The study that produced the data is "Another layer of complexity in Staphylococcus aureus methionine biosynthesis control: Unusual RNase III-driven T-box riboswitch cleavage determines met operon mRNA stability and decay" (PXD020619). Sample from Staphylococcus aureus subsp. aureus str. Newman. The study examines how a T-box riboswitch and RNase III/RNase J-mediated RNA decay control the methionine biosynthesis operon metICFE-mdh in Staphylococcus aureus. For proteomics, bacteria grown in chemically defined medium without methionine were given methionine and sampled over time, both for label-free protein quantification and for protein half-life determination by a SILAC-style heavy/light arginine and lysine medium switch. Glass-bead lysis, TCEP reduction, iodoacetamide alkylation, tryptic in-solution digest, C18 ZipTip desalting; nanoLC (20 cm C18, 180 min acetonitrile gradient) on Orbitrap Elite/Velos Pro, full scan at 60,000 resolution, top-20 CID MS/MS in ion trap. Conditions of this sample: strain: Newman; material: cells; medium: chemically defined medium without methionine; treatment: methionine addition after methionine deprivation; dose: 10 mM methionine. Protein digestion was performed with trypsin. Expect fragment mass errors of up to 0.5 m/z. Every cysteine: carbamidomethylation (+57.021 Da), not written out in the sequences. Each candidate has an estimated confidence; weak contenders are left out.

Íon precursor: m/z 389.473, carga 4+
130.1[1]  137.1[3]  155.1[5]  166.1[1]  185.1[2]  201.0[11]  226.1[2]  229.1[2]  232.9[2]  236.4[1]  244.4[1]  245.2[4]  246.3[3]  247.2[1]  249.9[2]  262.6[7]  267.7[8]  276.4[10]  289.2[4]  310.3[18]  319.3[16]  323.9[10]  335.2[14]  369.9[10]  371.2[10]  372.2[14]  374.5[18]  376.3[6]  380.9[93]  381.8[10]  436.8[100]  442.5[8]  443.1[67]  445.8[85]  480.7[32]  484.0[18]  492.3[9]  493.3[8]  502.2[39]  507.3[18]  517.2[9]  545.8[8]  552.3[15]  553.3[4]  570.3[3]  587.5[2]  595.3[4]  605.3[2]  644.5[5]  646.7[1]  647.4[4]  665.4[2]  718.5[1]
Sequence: DLHVSIEDK[Label:13C(6)15N(2)]EILK[Label:13C(6)15N(2)]
Estimated confidence: high
Modifications: a heavy SILAC label on K9 and a heavy SILAC label on K13; Elemental formula: C56[13C]12H115N13[15N]4O23; Monoisotopic mass: 1553.8636 Da; Matched intensity: 40%; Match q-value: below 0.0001; Source protein: FeS assembly ATPase SufC (sufC, A0A0H3K7Q2); Measured neutral mass: 1553.863 Da
Marked peaks: 155.1 (y1), 323.9 (y5++), 445.8 (y7++), 502.2 (y8++), 545.8 (y9++), 595.3 (y10++), 443.1 (y11+++), 480.7 (y12+++), 229.1 (b2), 552.3 (b5), 665.4 (b6), 644.5 (b11++), 137.1 (y1-H2O), 647.4 (b6-H2O), 201.0 (a2), 553.3 (b5 13C)